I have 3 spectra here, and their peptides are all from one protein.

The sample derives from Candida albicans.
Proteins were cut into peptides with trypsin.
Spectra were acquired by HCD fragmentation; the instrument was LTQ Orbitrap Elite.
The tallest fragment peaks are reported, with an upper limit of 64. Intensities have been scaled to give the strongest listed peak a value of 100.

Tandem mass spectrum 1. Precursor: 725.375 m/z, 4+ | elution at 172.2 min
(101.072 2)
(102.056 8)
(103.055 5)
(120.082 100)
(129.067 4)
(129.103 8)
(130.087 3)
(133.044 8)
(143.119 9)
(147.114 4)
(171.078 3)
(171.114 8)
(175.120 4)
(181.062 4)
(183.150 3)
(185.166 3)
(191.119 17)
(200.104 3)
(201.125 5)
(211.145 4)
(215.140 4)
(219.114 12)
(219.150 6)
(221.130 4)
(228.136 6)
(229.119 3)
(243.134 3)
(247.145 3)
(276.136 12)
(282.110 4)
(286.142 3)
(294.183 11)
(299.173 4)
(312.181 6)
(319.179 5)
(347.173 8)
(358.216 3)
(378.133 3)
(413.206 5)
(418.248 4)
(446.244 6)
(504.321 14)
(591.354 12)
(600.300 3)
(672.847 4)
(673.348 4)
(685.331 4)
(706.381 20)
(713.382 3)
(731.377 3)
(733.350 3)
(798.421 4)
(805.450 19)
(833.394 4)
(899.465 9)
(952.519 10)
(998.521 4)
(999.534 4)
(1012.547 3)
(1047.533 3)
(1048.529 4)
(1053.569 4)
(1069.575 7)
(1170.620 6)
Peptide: FAGAVLDGLAGEKDVIEC[+57.0215]TFVDSPLFK (0.99)
Interpreted peaks: 147.114 y1, 294.183 y2, 504.321 y4, 591.354 y5, 706.381 y6, 805.450 y7, 952.519 y8, 1053.569 y9, 899.465 y15 2+, 219.114 b2, 276.136 b3, 347.173 b4, 446.244 b5, 731.377 b8, 672.847 b14 2+, 129.103 y1-H2O, 130.087 y1-NH3, 713.382 b15-H2O 2+, 191.119 a2, 319.179 a4, 418.248 a5, 101.072 int. AG-CO, 129.067 int. AG, 143.119 int. AV-CO, 171.114 int. AV, 183.150 int. PL-CO, 200.104 int. AGA, 201.125 int. LD-CO, 211.145 int. PL, 215.140 int. IE-CO, 219.150 int. FV-CO, 228.136 int. GAV, 229.119 int. LD, 243.134 int. IE, 247.145 int. FV, 286.142 int. LDG, 299.173 int. AGAV, 358.216 int. PLF, 413.206 int. DSPL, 102.056 Imm-E, 120.082 Imm-F, 133.044 Imm-C(cam), 673.348 b14 2+ 13C

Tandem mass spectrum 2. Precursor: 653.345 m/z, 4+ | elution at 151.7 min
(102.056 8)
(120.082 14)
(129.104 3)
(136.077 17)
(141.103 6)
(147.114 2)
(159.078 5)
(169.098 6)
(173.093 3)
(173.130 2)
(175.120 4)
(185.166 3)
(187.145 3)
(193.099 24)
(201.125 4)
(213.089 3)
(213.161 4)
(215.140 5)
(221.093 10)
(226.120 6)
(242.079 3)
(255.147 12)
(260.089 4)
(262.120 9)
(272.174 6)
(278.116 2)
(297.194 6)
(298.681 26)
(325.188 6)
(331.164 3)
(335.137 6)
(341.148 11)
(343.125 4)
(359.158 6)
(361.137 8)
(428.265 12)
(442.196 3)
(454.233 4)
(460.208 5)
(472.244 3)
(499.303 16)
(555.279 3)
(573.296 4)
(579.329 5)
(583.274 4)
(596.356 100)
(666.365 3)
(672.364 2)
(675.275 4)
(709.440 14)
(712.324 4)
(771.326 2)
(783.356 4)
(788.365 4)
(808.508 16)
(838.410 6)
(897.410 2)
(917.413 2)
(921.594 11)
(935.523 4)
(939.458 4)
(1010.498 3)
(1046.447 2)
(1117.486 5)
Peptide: GYNPDQIEEALTGSDVIVIPAGVPR (0.99)
Interpreted peaks: 175.120 y1, 272.174 y2, 428.265 y4, 499.303 y5, 596.356 y6, 298.681 y6 2+, 709.440 y7, 808.508 y8, 921.594 y9, 221.093 b2, 335.137 b3, 675.275 b6, 788.365 b7, 917.413 b8, 1046.447 b9, 1117.486 b10, 255.147 y2-NH3, 579.329 y6-NH3, 193.099 a2, 141.103 int. PA-CO, 159.078 int. TG, 169.098 int. PA, 185.166 int. VI-CO, 187.145 int. LT-CO, 213.089 int. PD, 213.161 int. VI, 215.140 int. LT, 226.120 int. PAG, 242.079 int. GSD-H2O, 260.089 int. GSD, 278.116 int. YN, 325.188 int. PAGV, 341.148 int. PDQ, 359.158 int. GSDV, 361.137 int. TGSD, 454.233 int. PDQI, 583.274 int. PDQIE, 712.324 int. PDQIEE, 102.056 Imm-E, 136.077 Imm-Y

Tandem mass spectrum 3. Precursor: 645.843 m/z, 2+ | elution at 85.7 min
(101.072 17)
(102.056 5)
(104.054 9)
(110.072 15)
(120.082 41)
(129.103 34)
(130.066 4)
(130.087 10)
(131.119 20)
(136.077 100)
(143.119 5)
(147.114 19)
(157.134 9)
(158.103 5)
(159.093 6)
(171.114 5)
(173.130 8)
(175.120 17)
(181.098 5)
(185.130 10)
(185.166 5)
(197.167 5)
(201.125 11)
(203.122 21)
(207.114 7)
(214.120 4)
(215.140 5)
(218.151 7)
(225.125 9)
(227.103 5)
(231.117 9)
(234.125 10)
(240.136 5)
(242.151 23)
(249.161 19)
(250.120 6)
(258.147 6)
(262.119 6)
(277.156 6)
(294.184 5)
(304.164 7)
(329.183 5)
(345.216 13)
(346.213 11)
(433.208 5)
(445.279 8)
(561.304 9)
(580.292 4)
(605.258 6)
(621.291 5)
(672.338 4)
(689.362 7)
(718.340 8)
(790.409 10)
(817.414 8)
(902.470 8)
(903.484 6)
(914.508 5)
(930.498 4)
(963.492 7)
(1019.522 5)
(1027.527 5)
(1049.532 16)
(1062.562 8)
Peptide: IQFGGDEVVQAK (0.99)
Interpreted peaks: 147.114 y1, 218.151 y2, 346.213 y3, 445.279 y4, 902.470 y9, 1049.532 y10, 242.151 b2, 129.103 y1-H2O, 130.087 y1-NH3, 201.125 y2-NH3, 329.183 y3-NH3, 580.292 y11-H2O 2+, 225.125 b2-NH3, 262.119 int. FGG, 101.072 Imm-Q, 102.056 Imm-E, 120.082 Imm-F

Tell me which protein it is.
Malate dehydrogenase (MDH1-1, Q5AMP4).

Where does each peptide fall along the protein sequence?
GYNPDQIEEALTGSDVIVIPAGVPR (72-96), IQFGGDEVVQAK (221-232), FAGAVLDGLAGEKDVIECTFVDSPLFK (249-275).

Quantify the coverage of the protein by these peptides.
The coverage comes to 64 of 332 residues, or 19%.